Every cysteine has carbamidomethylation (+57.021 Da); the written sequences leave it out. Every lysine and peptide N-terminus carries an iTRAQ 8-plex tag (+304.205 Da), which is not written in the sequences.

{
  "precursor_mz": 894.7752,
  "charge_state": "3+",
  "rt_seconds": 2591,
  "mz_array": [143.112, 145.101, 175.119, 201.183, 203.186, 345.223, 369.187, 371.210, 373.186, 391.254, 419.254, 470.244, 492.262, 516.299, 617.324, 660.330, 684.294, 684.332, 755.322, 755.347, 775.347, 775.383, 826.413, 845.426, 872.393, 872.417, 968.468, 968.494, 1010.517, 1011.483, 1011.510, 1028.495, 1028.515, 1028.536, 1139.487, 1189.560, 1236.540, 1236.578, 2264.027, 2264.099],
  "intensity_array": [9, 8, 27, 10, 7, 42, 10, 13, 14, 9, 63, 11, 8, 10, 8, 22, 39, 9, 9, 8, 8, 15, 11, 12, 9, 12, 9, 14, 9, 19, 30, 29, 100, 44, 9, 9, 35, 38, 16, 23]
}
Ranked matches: {"NPPGFAFVEFEDPRDAEDAVR": "90%"}
Formula: C113[13C]7H176N31[15N]O38
Intensity explained: 49%
Bonds covered: 7 of 20
Stretches of unproven order: P3-D12, P13-R14, A16-D18, A19-V20
Assigned peaks:
| m/z | ion |
|---|---|
| 175.119 | y_1+ |
| 345.223 | y_3+ |
| 660.330 | y_6+ |
| 775.347 | y_7+ |
| 1028.515 | y_9+ |
| 2264.027 | y_20+ |
| 419.254 | b_1+ |
| 516.299 | b_2+ |
| 1010.517 | y_9-H2O+ |
| 1011.483 | y_9-NH3+ |
| 391.254 | a_1+ |
| 369.187 | internal DPR |
| 373.186 | internal PGFA |
| 684.294 | internal PRDAED |

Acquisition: The biological material was derived from Felis catus. Experimental condition: time: 7 days post-infection. Proteins were digested with trypsin. Recorded on TripleTOF 5600.